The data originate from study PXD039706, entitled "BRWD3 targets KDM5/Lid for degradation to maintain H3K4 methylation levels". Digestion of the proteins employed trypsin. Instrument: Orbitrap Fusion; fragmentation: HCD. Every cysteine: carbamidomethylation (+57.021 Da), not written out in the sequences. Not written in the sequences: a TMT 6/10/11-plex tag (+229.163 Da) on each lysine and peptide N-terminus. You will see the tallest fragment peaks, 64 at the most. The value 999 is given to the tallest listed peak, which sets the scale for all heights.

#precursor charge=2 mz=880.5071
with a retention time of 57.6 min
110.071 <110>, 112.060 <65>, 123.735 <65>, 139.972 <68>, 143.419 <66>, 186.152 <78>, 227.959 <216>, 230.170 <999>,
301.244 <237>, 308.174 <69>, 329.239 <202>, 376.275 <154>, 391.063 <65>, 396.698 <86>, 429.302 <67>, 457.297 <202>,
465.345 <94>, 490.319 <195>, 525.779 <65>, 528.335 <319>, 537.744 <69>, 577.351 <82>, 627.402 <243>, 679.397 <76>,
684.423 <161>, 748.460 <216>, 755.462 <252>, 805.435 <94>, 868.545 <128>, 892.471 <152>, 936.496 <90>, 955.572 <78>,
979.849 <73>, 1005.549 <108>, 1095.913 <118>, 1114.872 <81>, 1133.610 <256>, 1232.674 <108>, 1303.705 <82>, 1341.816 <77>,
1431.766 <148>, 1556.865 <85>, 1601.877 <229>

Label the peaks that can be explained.
376.275	y_1 +K
490.319	y_2 +N
577.351	y_3 +S
805.435	y_5 +NN
892.471	y_6 +S
1005.549	y_7 +L
1133.610	y_9 +GA
1232.674	y_10 +V
1303.705	y_11 +A
1431.766	y_13 +GA
329.239	b_1 +V
457.297	b_3 +GA
528.335	b_4 +A
627.402	b_5 +V
684.423	b_6 +G
755.462	b_7 +A
868.545	b_8 +L
955.572	b_9 +S
301.244	a_1
429.302	a_3
230.170	whole tag

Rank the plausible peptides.
VGAAVGALSNNSNK - 99%

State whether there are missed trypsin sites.
The peptide contains none.